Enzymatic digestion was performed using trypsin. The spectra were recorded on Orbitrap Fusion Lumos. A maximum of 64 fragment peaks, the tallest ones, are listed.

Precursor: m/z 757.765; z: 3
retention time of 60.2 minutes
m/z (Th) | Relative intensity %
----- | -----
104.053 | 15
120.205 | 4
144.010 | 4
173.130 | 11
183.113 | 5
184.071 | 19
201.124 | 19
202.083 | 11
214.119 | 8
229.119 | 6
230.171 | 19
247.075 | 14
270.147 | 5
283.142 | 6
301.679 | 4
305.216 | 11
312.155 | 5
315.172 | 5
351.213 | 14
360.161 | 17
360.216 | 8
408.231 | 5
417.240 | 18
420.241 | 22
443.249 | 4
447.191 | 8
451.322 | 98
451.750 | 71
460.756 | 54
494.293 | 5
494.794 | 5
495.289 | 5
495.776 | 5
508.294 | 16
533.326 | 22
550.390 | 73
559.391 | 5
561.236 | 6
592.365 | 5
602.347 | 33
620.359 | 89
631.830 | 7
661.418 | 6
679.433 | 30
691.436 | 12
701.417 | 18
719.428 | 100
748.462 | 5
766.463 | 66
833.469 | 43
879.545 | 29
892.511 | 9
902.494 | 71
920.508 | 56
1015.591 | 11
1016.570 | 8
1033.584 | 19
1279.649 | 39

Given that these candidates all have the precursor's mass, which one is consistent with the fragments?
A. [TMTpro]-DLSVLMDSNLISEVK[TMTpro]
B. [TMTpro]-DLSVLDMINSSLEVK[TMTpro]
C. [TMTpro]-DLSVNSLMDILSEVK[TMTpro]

The peptide is [TMTpro]-DLSVNSLMDILSEVK[TMTpro] (C).

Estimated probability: 0.99
Assigned peaks:
* 104.053 = imm(M)
* 173.130 = internal LS-CO
* 183.113 = internal LS-H2O
* 184.071 = internal NS-H2O
* 201.124 = internal LS
* 202.083 = internal NS
* 214.119 = internal VN
* 229.119 = internal DI
* 247.075 = internal MD
* 305.216 = intact tag
* 360.161 = internal LMD
* 420.241 = b1
* 443.249 = internal ILSE
* 447.191 = internal SLMD
* 451.322 = y1
* 533.326 = b2
* 550.390 = y2
* 592.365 = a3
* 602.347 = b3-H2O
* 620.359 = b3
* 661.418 = y3-H2O
* 679.433 = y3
* 691.436 = a4
* 701.417 = b4-H2O
* 719.428 = b4
* 748.462 = y4-H2O
* 766.463 = y4
* 833.469 = b5
* 879.545 = y5
* 892.511 = a6
* 902.494 = b6-H2O
* 920.508 = b6
* 1016.570 = b7-NH3
* 1033.584 = b7
* 1279.649 = b9